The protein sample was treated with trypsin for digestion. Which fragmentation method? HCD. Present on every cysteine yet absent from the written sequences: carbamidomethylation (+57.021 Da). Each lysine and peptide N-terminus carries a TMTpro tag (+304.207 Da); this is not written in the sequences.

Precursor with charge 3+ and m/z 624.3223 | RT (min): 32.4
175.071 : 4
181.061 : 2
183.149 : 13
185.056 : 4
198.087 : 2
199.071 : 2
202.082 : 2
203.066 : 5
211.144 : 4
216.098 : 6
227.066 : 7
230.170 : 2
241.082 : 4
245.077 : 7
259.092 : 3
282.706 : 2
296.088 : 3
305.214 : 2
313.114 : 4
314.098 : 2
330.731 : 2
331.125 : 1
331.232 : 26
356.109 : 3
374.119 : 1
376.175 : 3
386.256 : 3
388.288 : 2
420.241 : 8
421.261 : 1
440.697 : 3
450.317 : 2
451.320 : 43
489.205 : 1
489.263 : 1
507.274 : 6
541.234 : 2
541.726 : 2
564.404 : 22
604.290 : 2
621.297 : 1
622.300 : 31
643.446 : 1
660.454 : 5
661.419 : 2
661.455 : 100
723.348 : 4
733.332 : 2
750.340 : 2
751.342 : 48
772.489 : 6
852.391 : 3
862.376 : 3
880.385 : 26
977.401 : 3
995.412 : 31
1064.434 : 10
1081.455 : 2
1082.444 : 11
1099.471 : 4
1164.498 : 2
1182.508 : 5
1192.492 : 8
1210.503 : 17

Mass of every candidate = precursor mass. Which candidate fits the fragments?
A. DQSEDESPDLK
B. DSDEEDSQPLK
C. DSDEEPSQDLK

DSDEEDSQPLK (B). Matched b and y ions stand at 4 for A, 13 for B and 8 for C.

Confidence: 99%
Annotation: {"175.07": "internal SD-CO", "183.15": "internal PL-CO", "185.06": "internal SD-H2O", "198.09": "internal SQ-H2O", "203.07": "internal SD", "211.14": "internal PL", "216.10": "internal SQ", "227.07": "internal DE-H2O", "241.08": "internal EE-H2O", "245.08": "internal DE", "259.09": "internal EE", "282.71": "y2++", "305.21": "tag ion", "313.11": "internal DSQ-H2O", "331.13": "internal DSQ", "331.23": "y3++", "356.11": "internal DEE-H2O", "374.12": "internal DEE", "420.24": "b1", "451.32": "y1", "489.26": "b2-H2O", "507.27": "b2", "564.40": "y2", "604.29": "b3-H2O", "622.30": "b3", "643.45": "y3-H2O", "661.46": "y3", "723.35": "a4", "733.33": "b4-H2O", "751.34": "b4", "772.49": "y4-NH3", "852.39": "a5", "862.38": "b5-H2O", "880.39": "b5", "977.40": "b6-H2O", "995.41": "b6", "1064.43": "b7-H2O", "1082.44": "b7", "1182.51": "a8", "1192.49": "b8-H2O", "1210.50": "b8"}